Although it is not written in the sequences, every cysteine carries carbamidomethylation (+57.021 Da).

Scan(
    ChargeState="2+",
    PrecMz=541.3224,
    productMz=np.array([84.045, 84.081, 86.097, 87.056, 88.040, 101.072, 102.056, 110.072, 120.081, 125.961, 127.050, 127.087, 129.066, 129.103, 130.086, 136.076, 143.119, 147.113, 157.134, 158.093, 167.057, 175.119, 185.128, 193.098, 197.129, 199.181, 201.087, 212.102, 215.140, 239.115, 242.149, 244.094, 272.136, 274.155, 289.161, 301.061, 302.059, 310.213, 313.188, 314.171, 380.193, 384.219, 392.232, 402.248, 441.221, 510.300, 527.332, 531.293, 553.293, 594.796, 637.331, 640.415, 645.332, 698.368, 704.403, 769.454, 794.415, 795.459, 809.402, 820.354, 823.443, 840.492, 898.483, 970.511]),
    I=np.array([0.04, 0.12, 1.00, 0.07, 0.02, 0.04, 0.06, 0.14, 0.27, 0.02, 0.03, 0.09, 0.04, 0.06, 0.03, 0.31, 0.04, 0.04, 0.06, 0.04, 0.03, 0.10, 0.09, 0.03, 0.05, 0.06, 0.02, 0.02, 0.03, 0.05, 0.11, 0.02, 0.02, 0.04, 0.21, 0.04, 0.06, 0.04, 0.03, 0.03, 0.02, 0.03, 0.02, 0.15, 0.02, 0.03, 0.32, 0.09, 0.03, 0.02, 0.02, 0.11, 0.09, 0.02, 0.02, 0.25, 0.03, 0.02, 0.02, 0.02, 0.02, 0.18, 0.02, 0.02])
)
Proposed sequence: GALAELPALAR (0.99)
Mods: none | Chemical formula: C48H84N14O14 | Theoretical neutral mass: 1080.6291 Da | Precursor mass error: +1.0 ppm | Explained intensity: 49% | Backbone bonds with an ion: 6 of 10 | Precursor neutral mass: 1080.630 Da | Order taken from the database: G1-A2, P7-A10
Matched peaks:
  86.097 immonium L/I
  527.332 y5
  769.454 y7
  840.492 y8
  640.415 y6
  242.149 b3
  175.119 y1
  185.128 int. AL
  157.134 int. AL-CO
  102.056 immonium E
  84.045 immonium E-H2O
  101.072 a2
  129.066 b2
  158.093 y1-NH3
  314.171 int. LAE
  510.300 y5-NH3
  313.188 b4
  201.087 int. AE

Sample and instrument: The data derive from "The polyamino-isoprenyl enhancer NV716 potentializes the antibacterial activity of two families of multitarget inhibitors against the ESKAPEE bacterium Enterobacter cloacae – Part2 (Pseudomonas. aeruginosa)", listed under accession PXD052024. Sample organism: Pseudomonas aeruginosa BWHPSA046. The protease here was trypsin. The data come from Q Exactive Plus. Note that fragments of known charge are reported as if singly charged.